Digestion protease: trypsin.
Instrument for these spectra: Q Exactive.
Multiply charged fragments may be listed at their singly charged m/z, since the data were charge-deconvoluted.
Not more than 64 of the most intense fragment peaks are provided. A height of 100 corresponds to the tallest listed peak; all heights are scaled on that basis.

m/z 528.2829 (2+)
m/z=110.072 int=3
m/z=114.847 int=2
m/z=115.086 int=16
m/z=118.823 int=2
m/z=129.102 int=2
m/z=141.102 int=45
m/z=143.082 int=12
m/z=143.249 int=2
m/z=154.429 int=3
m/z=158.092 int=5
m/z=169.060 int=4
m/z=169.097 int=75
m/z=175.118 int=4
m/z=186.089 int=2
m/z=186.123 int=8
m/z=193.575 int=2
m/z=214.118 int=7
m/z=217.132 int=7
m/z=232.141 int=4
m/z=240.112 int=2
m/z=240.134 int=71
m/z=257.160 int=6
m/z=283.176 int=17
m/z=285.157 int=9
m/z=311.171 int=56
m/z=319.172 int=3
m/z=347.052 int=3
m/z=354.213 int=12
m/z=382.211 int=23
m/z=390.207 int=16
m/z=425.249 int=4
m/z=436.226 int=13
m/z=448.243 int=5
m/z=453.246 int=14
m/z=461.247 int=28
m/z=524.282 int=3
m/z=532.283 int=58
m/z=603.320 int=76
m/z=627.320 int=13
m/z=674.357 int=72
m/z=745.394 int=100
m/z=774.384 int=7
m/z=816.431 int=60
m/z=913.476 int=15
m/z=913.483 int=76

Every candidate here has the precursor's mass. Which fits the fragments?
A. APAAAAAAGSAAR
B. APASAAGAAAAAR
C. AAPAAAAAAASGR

Candidate C, AAPAAAAAAASGR. The b and y ions that match come to 13 for A, 4 for B and 17 for C.

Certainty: firm, 99%
Explained peaks: 745.39 [y9]; 913.48 [y11]; 603.32 [y7]; 169.10 [internal AP]; 674.36 [y8]; 240.13 [b3]; 816.43 [y10]; 532.28 [y6]; 311.17 [b4]; 141.10 [internal AP-CO]; 461.25 [y5]; 382.21 [b5]; 283.18 [a4]; 115.09 [a2]; 390.21 [y4]; 453.25 [b6]; 354.21 [a5]; 143.08 [b2]; 285.16 [internal AAAA]; 214.12 [internal AAA]; 158.09 [y1-NH3]; 448.24 [y11-H2O 2+]; 232.14 [y2]; 175.12 [y1]; 425.25 [a6]; 319.17 [y3]; 524.28 [b7]